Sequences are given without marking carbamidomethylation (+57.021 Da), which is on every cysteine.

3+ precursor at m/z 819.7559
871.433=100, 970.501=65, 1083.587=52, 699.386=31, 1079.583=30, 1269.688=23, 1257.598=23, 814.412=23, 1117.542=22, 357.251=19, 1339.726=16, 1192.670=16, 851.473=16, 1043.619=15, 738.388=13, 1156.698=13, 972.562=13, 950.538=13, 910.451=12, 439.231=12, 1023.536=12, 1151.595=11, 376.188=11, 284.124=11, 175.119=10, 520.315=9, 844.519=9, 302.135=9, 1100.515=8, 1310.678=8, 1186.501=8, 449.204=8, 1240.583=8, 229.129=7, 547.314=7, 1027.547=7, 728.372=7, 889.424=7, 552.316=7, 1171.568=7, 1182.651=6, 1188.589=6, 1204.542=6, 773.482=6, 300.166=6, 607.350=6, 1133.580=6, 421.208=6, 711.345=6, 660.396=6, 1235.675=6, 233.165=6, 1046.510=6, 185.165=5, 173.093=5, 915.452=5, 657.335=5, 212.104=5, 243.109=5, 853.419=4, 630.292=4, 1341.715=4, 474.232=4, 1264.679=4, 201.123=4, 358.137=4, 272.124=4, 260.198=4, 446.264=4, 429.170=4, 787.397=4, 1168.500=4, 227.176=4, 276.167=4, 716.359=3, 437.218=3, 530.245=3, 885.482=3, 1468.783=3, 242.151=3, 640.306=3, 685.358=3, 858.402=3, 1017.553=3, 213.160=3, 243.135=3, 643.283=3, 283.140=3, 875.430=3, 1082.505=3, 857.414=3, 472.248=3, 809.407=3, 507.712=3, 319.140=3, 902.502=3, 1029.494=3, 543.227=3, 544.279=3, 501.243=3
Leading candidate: GK[Carbamyl]ATANAAFGNAASVLVGDFIYTR
Reliability: more likely than not, 65%
Other candidates: [Carbamyl]-GKATANAAFGNAASVLVGDFIYTR [less likely, 20%]
The peaks do not settle the modification site.
Observed mass: 2456.246 Da
Fragment matches (top candidate):
- 175.119: y1
- 276.167: y2
- 439.231: y3
- 552.316: y4
- 699.386: y5
- 814.412: y6
- 871.433: y7
- 970.501: y8
- 1083.587: y9
- 1182.651: y10
- 1269.688: y11
- 229.129: b2
- 300.166: b3
- 472.248: b5
- 657.335: b7
- 728.372: b8
- 875.430: b9
- 1046.510: b11
- 1117.542: b12
- 1188.589: b13
- 853.419: y7-H2O
- 212.104: b2-NH3
- 283.140: b3-NH3
- 640.306: b7-NH3
- 711.345: b8-NH3
- 1100.515: b12-NH3
- 1257.598: b14-H2O
- 173.093: int(AT)
- 185.165: int(VL-CO)
- 213.160: int(VL)
- 243.109: int(GNA)
- 272.124: int(VGD)
- 319.140: int(FGN)
- 376.188: int(DFI)

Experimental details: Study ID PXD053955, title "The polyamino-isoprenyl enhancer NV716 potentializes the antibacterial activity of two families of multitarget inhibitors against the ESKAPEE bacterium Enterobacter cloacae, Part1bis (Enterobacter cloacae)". The sample derives from Enterobacter cloacae. Recorded for this sample: strain: ATCC 23355; material: cell lysate; extract: streptavidin enrichment of click-labelled proteins. Enzyme used for proteolysis: trypsin. The instrument in this experiment was Q Exactive Plus. Processing: isotope clusters collapsed and converted to charge 1; other peaks left as measured.